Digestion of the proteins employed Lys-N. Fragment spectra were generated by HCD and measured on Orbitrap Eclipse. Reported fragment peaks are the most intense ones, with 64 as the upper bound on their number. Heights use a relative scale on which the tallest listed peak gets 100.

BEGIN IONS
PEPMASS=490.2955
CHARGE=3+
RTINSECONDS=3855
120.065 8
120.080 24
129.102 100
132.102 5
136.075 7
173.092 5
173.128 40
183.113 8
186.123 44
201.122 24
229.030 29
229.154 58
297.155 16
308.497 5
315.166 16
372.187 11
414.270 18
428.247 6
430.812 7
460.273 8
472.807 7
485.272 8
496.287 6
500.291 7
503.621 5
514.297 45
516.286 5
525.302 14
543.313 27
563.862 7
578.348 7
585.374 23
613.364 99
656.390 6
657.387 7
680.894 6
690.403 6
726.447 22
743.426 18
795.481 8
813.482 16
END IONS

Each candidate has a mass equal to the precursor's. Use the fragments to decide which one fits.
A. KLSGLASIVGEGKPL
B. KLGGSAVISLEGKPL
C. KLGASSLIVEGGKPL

B (KLGGSAVISLEGKPL). How many b and y ions match? 5 for A, 10 for B and 4 for C.

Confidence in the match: 99%
Ion assignments: 132.102 [y(1)] | 229.154 [y(2)] | 414.270 [y(4)] | 543.313 [y(5)] | 656.390 [y(6)] | 743.426 [y(7)] | 514.297 [b(6)] | 613.364 [b(7)] | 726.447 [b(8)] | 813.482 [b(9)] | 525.302 [y(5)-H2O] | 496.287 [b(6)-H2O] | 585.374 [a(7)] | 173.128 [IS-CO internal] | 183.113 [IS-H2O internal] | 186.123 [GK internal] | 201.122 [IS internal] | 297.155 [EGK-H2O internal] | 315.166 [EGK internal] | 428.247 [LEGK internal]